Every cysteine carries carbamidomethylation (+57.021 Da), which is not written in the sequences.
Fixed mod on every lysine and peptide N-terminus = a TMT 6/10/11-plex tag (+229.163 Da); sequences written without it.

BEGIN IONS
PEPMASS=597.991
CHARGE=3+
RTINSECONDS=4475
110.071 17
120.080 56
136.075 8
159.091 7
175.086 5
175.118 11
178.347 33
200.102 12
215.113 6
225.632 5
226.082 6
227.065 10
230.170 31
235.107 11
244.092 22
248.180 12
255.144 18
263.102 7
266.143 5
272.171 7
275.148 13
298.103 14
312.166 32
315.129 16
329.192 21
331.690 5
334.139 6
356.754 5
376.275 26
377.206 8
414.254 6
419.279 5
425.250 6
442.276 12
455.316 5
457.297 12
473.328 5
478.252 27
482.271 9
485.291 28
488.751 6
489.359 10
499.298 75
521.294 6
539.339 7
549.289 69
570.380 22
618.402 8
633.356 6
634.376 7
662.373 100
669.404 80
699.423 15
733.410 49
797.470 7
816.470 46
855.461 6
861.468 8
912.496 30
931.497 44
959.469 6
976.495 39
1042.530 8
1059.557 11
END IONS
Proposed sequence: M(ox)TALAQDFAVGLGPR (almost certain, 99%)
Mods: oxidation on M1
Theoretical neutral mass: 1790.9552 Da
Cleavages seen: 13 of 14
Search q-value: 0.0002
Protein match: Carnitine O-palmitoyltransferase 1, liver isoform (CPT1A, P50416)
Position in protein: 202-216
Taxon: Homo sapiens
Peak annotations: 662.373 -> b4 | 669.404 -> y7 | 499.298 -> y5 | 549.289 -> b3 | 120.080 -> Imm-F | 733.410 -> b5 | 816.470 -> y8 | 931.497 -> y9 | 976.495 -> b7 | 312.166 -> y3-NH3 | 230.170 -> whole tag | 912.496 -> b7-CH4SO | 485.291 -> b3-CH4SO | 478.252 -> b2 | 244.092 -> int(QD) | 329.192 -> y3 | 255.144 -> y2-NH3 | 315.129 -> int(AQD) | 442.276 -> y4 | 200.102 -> int(AQ) | 1059.557 -> y10 | 175.118 -> y1 | 235.107 -> int(DF-CO) | 482.271 -> y5-NH3 | 1042.530 -> y10-NH3 | 377.206 -> b1 | 861.468 -> b6 | 797.470 -> b6-CH4SO | 634.376 -> a4 | 263.102 -> int(DF) | 272.171 -> y2 | 521.294 -> a3 | 425.250 -> y4-NH3 | 959.469 -> b7-NH3 | 414.254 -> b2-CH4SO | 334.139 -> int(DFA)

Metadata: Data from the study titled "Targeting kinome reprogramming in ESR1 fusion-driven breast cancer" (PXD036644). Species listed for the study: Homo sapiens and Mus musculus. Sample conditions: material: patient-derived xenograft tumor; clinical group: ER-positive breast cancer; fraction: 04. Proteins were digested with trypsin. Note that the data were acquired on LTQ Orbitrap with HCD fragmentation.